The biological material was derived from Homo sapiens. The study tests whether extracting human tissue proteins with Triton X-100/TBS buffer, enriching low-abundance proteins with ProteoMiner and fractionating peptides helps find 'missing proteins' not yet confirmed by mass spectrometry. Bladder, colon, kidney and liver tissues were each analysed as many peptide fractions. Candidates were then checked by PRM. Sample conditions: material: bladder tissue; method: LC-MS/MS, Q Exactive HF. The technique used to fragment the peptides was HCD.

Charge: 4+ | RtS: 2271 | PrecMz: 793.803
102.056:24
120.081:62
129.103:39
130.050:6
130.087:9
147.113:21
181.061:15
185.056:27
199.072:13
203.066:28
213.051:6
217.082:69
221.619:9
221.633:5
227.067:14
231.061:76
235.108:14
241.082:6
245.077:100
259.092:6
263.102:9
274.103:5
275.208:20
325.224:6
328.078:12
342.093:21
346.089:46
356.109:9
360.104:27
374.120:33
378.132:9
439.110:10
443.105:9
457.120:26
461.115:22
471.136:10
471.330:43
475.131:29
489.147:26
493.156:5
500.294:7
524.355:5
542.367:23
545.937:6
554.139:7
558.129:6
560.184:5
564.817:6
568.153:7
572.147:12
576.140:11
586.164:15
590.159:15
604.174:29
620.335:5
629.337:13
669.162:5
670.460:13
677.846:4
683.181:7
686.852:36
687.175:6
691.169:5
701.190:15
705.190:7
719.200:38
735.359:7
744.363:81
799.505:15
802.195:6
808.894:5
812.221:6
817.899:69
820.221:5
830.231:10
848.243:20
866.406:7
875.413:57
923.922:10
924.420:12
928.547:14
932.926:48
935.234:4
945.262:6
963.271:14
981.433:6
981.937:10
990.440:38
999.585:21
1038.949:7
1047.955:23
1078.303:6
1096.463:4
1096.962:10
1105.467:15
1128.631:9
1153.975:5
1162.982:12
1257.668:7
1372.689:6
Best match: DEEDDDEDDDDDDFDDEEAEEKAPVKK
Assignment confidence: high, 99%
PTMs: none
Elemental formula: C126H182N30O66
Calculated monoisotopic mass: 3171.1807 Da
Explained intensity: 85%
Neutral mass: 3171.183 Da
Peak identities:
245.077 → b2
744.363 → y13(2+)
231.061 → internal DD
817.899 → y14(2+)
217.082 → a2
120.081 → imm(F)
875.413 → y15(2+)
932.926 → y16(2+)
346.089 → internal DDD
471.330 → y4
129.103 → y1-18
990.440 → y17(2+)
719.200 → b6
686.852 → y12(2+)
374.120 → b3
475.131 → internal EDDD
604.174 → b5
203.066 → internal DD-28
360.104 → internal EDD
489.147 → b4
102.056 → imm(E)
1047.955 → y18(2+)
542.367 → y5
461.115 → internal DDDD
999.585 → y9
147.113 → y1
342.093 → internal EDD-18
275.208 → y2
848.243 → b7
701.190 → b6-18
586.164 → b5-18
799.505 → y7
1105.467 → y19(2+)
928.547 → y8
227.067 → b2-18
235.108 → internal DF-28
963.271 → b8
629.337 → y11(2+)
670.460 → y6
1162.982 → y20(2+)
924.420 → y16-17(2+)
471.136 → b4-18
1096.962 → y19-17(2+)
830.231 → b7-18
923.922 → y16-18(2+)
981.937 → y17-18(2+)+i
130.087 → y1-17
1128.631 → y10
356.109 → b3-18
263.102 → internal DF
378.132 → internal DDF
500.294 → y9(2+)
866.406 → y15-18(2+)
735.359 → y13-18(2+)
1038.949 → y18-18(2+)
1257.668 → y11
259.092 → internal EE
564.817 → y10(2+)
325.224 → internal PVK
1078.303 → b9
241.082 → internal EE-18
1372.689 → y12
945.262 → b8-18
981.433 → y17-18(2+)
620.335 → y11-18(2+)
808.894 → y14-18(2+)
493.156 → internal DDDF
1153.975 → y20-18(2+)
1096.463 → y19-18(2+)
677.846 → y12-18(2+)